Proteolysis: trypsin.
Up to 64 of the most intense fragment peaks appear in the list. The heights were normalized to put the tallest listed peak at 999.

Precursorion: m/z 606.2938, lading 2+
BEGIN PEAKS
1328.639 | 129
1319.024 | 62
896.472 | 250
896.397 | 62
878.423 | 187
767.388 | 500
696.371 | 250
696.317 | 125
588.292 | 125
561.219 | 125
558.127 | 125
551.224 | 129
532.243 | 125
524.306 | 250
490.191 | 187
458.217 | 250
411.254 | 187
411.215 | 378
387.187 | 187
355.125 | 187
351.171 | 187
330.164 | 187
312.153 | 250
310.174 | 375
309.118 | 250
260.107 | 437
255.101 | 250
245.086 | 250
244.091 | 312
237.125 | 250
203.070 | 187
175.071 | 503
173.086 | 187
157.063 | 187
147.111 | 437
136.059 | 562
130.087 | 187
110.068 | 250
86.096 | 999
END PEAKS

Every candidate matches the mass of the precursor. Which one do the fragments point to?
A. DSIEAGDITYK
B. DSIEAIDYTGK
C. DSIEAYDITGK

A
Per candidate, the matched b and y ions number 6 for A, 4 for B and 4 for C.

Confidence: 0.99
Identified fragments:
m/z 86.096: imm(L/I)
m/z 175.071: a2
m/z 767.388: y7
m/z 147.111: y1
m/z 411.215: y3
m/z 310.174: y2
m/z 244.091: internal-AGD
m/z 312.153: internal-SIE-H2O
m/z 524.306: y4
m/z 130.087: y1-NH3
m/z 203.070: b2
m/z 330.164: internal-SIE
m/z 387.187: internal-GDIT
m/z 878.423: y8-H2O